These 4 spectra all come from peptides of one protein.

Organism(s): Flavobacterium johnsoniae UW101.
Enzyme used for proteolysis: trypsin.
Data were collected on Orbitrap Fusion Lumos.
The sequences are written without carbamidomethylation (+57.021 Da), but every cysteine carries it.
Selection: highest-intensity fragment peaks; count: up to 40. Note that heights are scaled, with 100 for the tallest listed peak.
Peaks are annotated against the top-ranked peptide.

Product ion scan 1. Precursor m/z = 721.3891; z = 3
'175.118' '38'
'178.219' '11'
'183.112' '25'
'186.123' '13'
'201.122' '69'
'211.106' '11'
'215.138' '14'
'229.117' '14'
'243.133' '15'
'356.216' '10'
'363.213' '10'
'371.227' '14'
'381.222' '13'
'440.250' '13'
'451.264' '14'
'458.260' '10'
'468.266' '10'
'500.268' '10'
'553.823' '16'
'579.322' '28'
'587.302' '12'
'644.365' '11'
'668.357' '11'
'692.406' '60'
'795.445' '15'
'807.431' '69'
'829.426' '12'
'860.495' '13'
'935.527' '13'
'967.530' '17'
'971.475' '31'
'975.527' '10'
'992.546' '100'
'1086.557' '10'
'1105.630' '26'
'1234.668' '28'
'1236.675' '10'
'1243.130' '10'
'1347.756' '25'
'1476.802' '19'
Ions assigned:
* 175.118 = y1
* 186.123 = GK internal
* 201.122 = a2
* 211.106 = b2-H2O
* 215.138 = LE-CO internal
* 229.117 = b2
* 243.133 = LE internal
* 356.216 = LEL internal
* 371.227 = EKL internal
* 451.264 = y3
* 458.260 = SEKL internal
* 468.266 = y7^2
* 500.268 = EKLE internal
* 579.322 = y4
* 668.357 = b6-H2O
* 692.406 = y5
* 795.445 = y13^2
* 807.431 = y6
* 935.527 = y7
* 967.530 = y16^2
* 975.527 = y8-NH3
* 992.546 = y8
* 1105.630 = y9
* 1234.668 = y10
* 1347.756 = y11
* 1476.802 = y12
Likeliest peptide: EVSEKLELEIGKDLQYIR - 99%

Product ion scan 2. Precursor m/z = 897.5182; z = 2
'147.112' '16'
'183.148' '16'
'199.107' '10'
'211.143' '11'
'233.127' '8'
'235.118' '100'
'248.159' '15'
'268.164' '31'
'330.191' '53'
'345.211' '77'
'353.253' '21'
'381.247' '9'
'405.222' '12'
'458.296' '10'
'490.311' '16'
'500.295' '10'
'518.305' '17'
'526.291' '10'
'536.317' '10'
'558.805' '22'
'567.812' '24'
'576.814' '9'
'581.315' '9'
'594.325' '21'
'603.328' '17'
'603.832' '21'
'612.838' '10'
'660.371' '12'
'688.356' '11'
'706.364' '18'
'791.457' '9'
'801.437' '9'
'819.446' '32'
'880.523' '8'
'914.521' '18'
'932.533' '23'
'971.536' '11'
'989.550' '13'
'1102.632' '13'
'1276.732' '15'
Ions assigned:
* 147.112 = y1
* 183.148 = PL-CO internal
* 199.107 = PT internal
* 211.143 = PL internal
* 235.118 = b2
* 248.159 = y2
* 268.164 = PLG internal
* 330.191 = b3-H2O
* 345.211 = y3
* 381.247 = PLGI internal
* 405.222 = b4
* 458.296 = y4
* 490.311 = a5
* 500.295 = b5-H2O
* 518.305 = b5
* 526.291 = b9^2
* 567.812 = b10-H2O^2
* 576.814 = b10^2
* 603.328 = b11-H2O^2
* 603.832 = b11-H2O^2 13C
* 706.364 = PIWHTA internal
* 880.523 = y8
* 914.521 = b8
* 1276.732 = y11
Likeliest peptide: HPLGIPIWHTAIIPTK - 99%

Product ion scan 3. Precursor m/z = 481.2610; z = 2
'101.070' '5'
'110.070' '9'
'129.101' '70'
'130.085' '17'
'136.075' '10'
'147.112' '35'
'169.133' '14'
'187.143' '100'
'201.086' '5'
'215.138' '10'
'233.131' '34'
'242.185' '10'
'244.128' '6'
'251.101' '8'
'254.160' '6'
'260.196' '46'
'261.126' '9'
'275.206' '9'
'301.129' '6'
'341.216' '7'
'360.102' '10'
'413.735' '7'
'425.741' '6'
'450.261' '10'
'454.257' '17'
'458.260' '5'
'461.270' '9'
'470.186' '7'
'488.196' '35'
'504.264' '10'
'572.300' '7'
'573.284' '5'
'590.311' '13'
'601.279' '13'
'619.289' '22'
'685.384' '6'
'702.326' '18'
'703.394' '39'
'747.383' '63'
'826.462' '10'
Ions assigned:
* 129.101 = y1-H2O
* 130.085 = y1-NH3
* 147.112 = y1
* 187.143 = a2
* 215.138 = b2
* 242.185 = y2-H2O
* 244.128 = KD internal
* 260.196 = y2
* 360.102 = DED internal
* 458.260 = b4
* 488.196 = KDED internal
* 504.264 = y4
* 601.279 = y5-H2O
* 619.289 = y5
* 702.326 = b6
* 747.383 = y6
Likeliest peptide: TIKDEDIK - 99%

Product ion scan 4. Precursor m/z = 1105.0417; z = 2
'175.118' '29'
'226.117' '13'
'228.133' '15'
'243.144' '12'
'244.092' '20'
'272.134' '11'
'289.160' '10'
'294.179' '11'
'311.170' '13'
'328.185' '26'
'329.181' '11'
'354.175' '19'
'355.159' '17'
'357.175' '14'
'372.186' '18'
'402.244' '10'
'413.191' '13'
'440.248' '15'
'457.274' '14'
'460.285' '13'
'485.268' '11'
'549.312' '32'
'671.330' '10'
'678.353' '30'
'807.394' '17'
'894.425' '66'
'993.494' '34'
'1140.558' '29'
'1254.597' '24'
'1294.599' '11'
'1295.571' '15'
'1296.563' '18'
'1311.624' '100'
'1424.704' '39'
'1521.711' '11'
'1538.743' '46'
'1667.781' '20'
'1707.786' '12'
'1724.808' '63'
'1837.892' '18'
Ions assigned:
* 175.118 = y1
* 226.117 = b2-NH3
* 228.133 = NL internal
* 243.144 = b2
* 244.092 = NE internal
* 272.134 = y2-NH3
* 289.160 = y2
* 354.175 = b3-H2O
* 355.159 = b3-NH3
* 357.175 = NEI internal
* 372.186 = b3
* 402.244 = y3
* 457.274 = a4
* 485.268 = b4
* 549.312 = y4
* 671.330 = b6
* 678.353 = y5
* 807.394 = y6
* 894.425 = y7
* 993.494 = y8
* 1140.558 = y9
* 1254.597 = y10
* 1294.599 = y11-NH3
* 1311.624 = y11
* 1424.704 = y12
* 1521.711 = y13-NH3
* 1538.743 = y13
* 1667.781 = y14
* 1707.786 = y15-NH3
* 1724.808 = y15
* 1837.892 = y16
Likeliest peptide: KNEIGENLGNFVSEEFLNR - 98%

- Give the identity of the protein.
  DUF445 domain-containing protein (Fjoh_1763, A5FJ25).

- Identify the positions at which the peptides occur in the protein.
  HPLGIPIWHTAIIPTK (68-83), KNEIGENLGNFVSEEFLNR (84-102), TIKDEDIK (146-153), EVSEKLELEIGKDLQYIR (374-391).

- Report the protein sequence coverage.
  Of the 417 residues in the protein, the peptides cover 61, or 15%.